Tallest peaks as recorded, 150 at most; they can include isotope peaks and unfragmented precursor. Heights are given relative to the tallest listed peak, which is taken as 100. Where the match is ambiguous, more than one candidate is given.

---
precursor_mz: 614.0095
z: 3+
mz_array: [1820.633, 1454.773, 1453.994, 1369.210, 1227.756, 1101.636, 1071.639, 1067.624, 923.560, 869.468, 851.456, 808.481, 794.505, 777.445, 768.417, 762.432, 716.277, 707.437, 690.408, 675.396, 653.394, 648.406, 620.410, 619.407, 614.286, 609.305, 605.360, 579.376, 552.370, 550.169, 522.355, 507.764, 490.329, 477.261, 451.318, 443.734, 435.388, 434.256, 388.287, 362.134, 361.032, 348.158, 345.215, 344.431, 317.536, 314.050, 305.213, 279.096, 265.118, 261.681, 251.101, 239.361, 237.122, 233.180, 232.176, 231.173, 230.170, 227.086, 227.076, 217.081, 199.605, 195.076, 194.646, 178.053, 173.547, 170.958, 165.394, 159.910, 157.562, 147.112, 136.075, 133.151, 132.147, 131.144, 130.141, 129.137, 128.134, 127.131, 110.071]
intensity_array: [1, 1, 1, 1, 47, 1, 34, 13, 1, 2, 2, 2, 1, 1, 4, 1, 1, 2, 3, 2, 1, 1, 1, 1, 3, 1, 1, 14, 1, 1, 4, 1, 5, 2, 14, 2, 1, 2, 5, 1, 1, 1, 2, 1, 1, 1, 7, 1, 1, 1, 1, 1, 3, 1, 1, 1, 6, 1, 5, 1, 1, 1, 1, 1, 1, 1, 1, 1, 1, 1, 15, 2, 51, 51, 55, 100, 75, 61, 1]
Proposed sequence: GK[+304.2071]YDTYTQGAK[+304.2071]
How sure: very strong, 99%
Modified residues: a TMTpro tag on K2 and a TMTpro tag on K11 | Formula: C70[13C]14H132N16[15N]4O25 | Precursor error: +2.3 ppm | Backbone bonds with an ion: 9 of 10 | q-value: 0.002
Ions assigned: {"451.318": "y1", "522.355": "y2", "261.681": "y2 2+", "579.376": "y3", "707.437": "y4", "808.481": "y5", "490.329": "b2", "653.394": "b3", "768.417": "b4", "869.468": "b5", "690.408": "y4-NH3", "851.456": "b5-H2O", "507.764": "b6-H2O 2+", "136.075": "immonium Y", "305.213": "whole tag", "127.131": "reporter", "128.134": "reporter", "129.137": "reporter", "130.141": "reporter", "131.144": "reporter", "132.147": "reporter", "133.151": "reporter"}

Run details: Peptides were produced with trypsin as the protease. Instrument | Orbitrap Exploris 480. Peaks come from MaxQuant's processed lists, in which most multiply charged fragments are given as 1+.